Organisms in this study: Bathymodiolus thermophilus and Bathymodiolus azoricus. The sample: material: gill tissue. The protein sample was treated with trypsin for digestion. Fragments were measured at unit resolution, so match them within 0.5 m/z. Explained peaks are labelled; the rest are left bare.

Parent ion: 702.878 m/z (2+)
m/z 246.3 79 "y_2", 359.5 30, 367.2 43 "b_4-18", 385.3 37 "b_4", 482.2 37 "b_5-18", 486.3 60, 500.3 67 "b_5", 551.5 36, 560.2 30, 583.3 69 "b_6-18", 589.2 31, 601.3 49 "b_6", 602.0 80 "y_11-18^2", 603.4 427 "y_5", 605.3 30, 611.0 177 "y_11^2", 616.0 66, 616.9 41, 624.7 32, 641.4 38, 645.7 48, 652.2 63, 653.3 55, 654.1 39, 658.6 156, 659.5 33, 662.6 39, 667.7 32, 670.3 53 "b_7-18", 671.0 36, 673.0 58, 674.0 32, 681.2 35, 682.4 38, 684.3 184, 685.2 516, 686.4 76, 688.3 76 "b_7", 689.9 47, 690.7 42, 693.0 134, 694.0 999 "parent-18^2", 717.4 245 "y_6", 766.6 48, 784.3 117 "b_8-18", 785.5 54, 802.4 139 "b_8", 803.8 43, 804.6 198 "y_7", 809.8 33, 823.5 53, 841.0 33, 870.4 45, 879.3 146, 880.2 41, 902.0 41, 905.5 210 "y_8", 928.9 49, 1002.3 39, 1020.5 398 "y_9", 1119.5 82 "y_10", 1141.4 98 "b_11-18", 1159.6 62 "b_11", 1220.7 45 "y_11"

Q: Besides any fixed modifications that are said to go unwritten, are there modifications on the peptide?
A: None to report.

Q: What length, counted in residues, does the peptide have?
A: 13 residues in total.

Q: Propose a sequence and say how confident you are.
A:
#1 IATVDTSNPFIAR (confidence 0.99)

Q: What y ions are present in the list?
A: y2, y5, y6, y7, y8, y9, y10 and y11.

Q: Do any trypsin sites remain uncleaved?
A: No missed sites.

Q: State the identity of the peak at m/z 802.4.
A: You are looking at b_8 at m/z 802.4, which corresponds to the first 8 residues (IATVDTSN), charge 1+.